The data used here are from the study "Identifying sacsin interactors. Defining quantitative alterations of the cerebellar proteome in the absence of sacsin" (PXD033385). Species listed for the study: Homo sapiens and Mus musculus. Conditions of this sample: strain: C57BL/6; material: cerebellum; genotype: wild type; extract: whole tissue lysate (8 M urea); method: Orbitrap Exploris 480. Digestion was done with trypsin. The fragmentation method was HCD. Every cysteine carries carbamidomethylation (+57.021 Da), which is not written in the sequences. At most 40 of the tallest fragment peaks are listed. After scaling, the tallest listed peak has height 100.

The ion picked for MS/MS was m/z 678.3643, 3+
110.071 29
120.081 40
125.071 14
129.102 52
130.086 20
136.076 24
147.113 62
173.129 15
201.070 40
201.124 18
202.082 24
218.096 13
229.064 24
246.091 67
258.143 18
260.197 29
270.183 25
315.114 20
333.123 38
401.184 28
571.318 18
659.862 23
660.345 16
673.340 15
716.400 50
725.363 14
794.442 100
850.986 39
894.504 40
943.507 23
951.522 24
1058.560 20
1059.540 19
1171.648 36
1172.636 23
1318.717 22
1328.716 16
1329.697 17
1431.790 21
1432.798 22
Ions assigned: 147.113 -> y1 +K, 260.197 -> y2 +L, 1058.560 -> y9, 1171.648 -> y10 +L, 1318.717 -> y11 +F, 659.862 -> y11++, 1431.790 -> y12 +L, 716.400 -> y12++, 794.442 -> y14++ +GV, 850.986 -> y15++ +L, 894.504 -> y16++ +S, 951.522 -> y17++ +N, 246.091 -> b2 +MN, 333.123 -> b3 +S, 129.102 -> y1-H2O, 130.086 -> y1-NH3, 229.064 -> b2-NH3, 315.114 -> b3-H2O, 218.096 -> a2, 173.129 -> int. SL-CO, 201.124 -> int. SL, 202.082 -> int. NS, 258.143 -> int. SLG, 270.183 -> int. LGV, 120.081 -> immonium F, 1432.798 -> y12 M+1
Ranked matches:
#1 MNSLGVLFLDENRNAVLK (confident)
PTMs: none | Monoisotopic mass: 2032.0775 Da | Precursor mass error: -3.2 ppm | Share of listed intensity explained: 74% | Bonds covered: 10 of 17 | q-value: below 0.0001 | From protein: Growth/differentiation factor 10 (Gdf10, P97737) | Protein positions: 446-463 | Order taken from the database: G5-V6, D10-V16